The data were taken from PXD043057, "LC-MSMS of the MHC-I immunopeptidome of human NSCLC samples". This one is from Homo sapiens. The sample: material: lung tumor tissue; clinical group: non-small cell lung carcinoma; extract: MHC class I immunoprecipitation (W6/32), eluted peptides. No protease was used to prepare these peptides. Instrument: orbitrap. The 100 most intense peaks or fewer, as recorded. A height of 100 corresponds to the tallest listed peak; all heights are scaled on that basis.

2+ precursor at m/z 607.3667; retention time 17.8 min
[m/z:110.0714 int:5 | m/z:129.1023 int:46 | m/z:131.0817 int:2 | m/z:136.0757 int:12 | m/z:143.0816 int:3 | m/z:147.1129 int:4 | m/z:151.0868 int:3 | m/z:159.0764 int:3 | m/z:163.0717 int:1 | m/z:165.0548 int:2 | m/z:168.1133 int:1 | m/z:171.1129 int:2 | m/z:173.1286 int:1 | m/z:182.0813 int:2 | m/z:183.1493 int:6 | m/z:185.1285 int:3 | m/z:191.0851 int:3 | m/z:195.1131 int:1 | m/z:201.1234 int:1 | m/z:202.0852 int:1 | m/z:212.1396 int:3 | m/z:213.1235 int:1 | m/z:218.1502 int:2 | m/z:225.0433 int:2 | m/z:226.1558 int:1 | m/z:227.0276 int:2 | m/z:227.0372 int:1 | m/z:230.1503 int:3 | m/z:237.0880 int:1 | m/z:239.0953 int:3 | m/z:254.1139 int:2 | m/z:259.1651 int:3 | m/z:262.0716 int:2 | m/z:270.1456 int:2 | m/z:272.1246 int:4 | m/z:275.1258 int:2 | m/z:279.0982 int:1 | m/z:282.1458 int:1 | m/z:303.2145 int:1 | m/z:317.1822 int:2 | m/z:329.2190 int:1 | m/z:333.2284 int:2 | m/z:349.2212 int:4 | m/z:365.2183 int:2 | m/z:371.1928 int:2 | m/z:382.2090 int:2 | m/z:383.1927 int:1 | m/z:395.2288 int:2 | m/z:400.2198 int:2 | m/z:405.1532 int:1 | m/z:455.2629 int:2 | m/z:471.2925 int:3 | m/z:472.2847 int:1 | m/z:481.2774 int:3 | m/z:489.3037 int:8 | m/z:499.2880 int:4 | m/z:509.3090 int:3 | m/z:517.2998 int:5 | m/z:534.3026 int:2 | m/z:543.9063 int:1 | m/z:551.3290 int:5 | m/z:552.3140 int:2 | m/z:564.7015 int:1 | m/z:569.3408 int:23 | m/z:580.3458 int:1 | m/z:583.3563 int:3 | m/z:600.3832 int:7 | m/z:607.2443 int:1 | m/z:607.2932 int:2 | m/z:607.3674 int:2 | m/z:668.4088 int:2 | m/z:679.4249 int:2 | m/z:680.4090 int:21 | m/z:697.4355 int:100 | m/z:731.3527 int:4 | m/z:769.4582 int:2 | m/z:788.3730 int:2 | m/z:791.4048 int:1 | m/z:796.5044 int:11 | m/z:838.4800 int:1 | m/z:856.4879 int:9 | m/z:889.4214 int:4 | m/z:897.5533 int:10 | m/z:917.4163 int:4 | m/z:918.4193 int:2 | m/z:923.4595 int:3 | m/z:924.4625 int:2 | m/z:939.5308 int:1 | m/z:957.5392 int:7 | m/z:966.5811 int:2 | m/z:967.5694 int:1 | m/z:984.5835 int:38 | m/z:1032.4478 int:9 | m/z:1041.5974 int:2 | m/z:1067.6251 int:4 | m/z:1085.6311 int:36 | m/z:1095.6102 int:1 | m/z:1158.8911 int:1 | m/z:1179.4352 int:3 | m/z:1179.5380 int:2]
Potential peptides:
* KTSTVPPSLRK | very high
Bonds covered: 8 of 10
From protein: Cyclic AMP-dependent transcription factor ATF-6 beta (ATF6B, Q99941)
Measured neutral mass: 1212.719 Da
Ion assignments: 147.1129 y1 +K, 303.2145 y2 +R, 600.3832 y5 +PSL, 697.4355 y6 +P, 349.2212 y6²⁺, 796.5044 y7 +V, 897.5533 y8 +T, 984.5835 y9 +S, 1085.6311 y10 +T, 230.1503 b2 +KT, 317.1822 b3 +S, 517.2998 b5 +TV, 1067.6251 b10, 129.1023 y1-H2O, 583.3563 y5-NH3, 679.4249 y6-H2O, 680.4090 y6-NH3, 966.5811 y9-H2O, 212.1396 b2-H2O, 213.1235 b2-NH3, 400.2198 b4-H2O, 499.2880 b5-H2O, 489.3037 a5, 607.3674 prec²⁺, 173.1286 internal TV-CO, 195.1131 internal PP, 201.1234 internal TV, 282.1458 internal PPS, 395.2288 internal TVPP, 551.3290 internal PPSLR